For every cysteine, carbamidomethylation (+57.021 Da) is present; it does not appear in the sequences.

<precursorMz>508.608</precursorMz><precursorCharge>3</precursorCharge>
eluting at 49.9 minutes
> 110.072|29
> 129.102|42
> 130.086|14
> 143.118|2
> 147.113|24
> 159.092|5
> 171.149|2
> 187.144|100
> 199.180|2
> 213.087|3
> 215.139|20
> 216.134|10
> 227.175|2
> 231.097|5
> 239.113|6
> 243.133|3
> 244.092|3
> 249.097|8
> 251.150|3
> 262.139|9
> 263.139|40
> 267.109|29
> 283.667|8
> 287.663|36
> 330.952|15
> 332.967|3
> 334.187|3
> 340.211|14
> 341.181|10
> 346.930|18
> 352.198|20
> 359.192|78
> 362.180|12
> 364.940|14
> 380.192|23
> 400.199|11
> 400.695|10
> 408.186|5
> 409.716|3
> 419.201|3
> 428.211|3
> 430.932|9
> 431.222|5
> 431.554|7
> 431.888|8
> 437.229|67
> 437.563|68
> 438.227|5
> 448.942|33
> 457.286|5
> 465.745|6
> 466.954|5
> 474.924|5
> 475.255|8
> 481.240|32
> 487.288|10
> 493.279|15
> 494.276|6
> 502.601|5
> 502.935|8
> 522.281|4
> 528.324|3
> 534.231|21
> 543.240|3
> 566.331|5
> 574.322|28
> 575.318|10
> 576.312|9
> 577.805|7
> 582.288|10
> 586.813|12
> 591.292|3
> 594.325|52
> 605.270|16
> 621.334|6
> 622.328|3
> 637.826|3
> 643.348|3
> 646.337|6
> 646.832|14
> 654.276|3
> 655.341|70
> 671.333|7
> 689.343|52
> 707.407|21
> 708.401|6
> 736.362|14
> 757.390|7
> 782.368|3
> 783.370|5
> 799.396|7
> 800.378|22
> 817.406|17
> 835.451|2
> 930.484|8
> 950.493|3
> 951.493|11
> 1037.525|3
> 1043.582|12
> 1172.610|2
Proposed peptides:
1. TIHELLQDSKPDK	99%
Modified residues: none
Chemical formula: C66H110N18O23
Share of listed intensity explained: 75%
Protein match: Coiled-coil domain-containing protein 107 (CCDC107, Q8WV48)
Location: 155-167
Species: Homo sapiens
Precursor neutral mass: 1522.802 Da
Explained peaks: 110.072 [imm H]; 129.102 [y1-H2O+]; 130.086 [y1-NH3+]; 147.113 [y1+]; 187.144 [a2+]; 199.180 [int. LL-CO]; 213.087 [int. PD]; 215.139 [b2+]; 216.134 [int. SK]; 227.175 [int. LL]; 239.113 [int. HE-CO]; 243.133 [int. EL]; 244.092 [int. QD]; 249.097 [int. HE-H2O]; 251.150 [int. IH]; 262.139 [y2+]; 267.109 [int. HE]; 287.663 [y5++]; 334.187 [b3-H2O+]; 341.181 [y3-H2O+]; 352.198 [b3+]; 359.192 [y3+]; 362.180 [int. IHE-H2O]; 380.192 [int. IHE]; 400.199 [y7-H2O++]; 400.695 [y7-NH3++]; 428.211 [int. DSKP]; 437.229 [y11+++]; 437.563 [y11+++ iso1]; 465.745 [y8++]; 474.924 [y12+++]; 475.255 [y12+++ iso1]; 481.240 [b4+]; 487.288 [y4+]; 493.279 [int. IHEL]; 502.601 [prec-H2O+++]; 502.935 [prec-NH3+++]; 566.331 [a5+]; 574.322 [y5+]; 576.312 [b5-H2O+]; 577.805 [y10-H2O++]; 586.813 [y10++]; 594.325 [b5+]; 646.337 [y11-H2O++]; 646.832 [y11-NH3++]; 655.341 [y11++]; 671.333 [y6-H2O+]; 689.343 [y6+]; 707.407 [b6+]; 799.396 [y7-H2O+]; 800.378 [y7-NH3+]; 817.406 [y7+]; 930.484 [y8+]; 950.493 [b8+]; 1037.525 [b9+]; 1043.582 [y9+]; 1172.610 [y10+]

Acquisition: Sampled organism(s): Homo sapiens. MS2 fragmentation method: HCD.